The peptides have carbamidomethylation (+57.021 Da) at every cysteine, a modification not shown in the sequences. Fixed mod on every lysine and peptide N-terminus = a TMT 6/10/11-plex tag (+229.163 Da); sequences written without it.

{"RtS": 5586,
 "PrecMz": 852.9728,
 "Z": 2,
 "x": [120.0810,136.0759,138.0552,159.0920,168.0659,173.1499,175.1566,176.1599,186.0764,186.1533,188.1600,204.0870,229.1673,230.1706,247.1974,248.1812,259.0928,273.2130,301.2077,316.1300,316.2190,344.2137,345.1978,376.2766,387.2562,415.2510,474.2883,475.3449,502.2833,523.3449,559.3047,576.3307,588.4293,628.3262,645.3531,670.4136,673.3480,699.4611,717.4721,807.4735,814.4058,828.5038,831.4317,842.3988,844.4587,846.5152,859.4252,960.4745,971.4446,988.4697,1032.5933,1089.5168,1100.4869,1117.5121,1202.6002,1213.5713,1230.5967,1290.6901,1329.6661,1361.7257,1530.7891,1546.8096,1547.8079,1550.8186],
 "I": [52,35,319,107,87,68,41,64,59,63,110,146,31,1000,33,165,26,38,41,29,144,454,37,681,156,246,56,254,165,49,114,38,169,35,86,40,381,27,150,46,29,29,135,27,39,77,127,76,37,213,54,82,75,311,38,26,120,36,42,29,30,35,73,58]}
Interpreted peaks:
mz,ion
159.0920,imm. W
230.1706,cleaved tag
259.0928,internal EE
316.1300,internal WE
316.2190,a1
344.2137,b1
376.2766,y1
387.2562,a2
415.2510,b2
474.2883,a3
475.3449,y2
502.2833,b3
559.3047,b4
588.4293,y3
645.3531,a5
673.3480,b5
699.4611,y4-H2O
717.4721,y4
828.5038,y5-H2O
831.4317,a6
842.3988,b6-NH3
844.4587,p-NH3 2+
846.5152,y5
859.4252,b6
960.4745,a7
971.4446,b7-NH3
988.4697,b7
1032.5933,y6
1089.5168,a8
1100.4869,b8-NH3
1117.5121,b8
1202.6002,a9
1213.5713,b9-NH3
1230.5967,b9
1290.6901,y9
1329.6661,b10
1361.7257,y10
Peptide call: NASGNWEELVK (confidence 99%)
Mods: only the fixed ones
Chemical formula: C70[13C]8H123N17[15N]2O23
Error: +3.6 ppm
Intensity explained: 76%
Backbone bonds with an ion: 10 of 10
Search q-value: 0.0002
Observed mass: 1703.931 Da
Specificity: one end was not made by the enzyme
Stretches of unproven order: none

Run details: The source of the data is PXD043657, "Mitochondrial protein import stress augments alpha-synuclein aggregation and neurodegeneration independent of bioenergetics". Origin (species): Mus musculus. Experimental condition: material: spinal cord, Triton X-100 insoluble fraction; extract: 0.5% Triton X-100 insoluble fraction. The proteins were cleaved with trypsin. MS instrument: Orbitrap Fusion Lumos.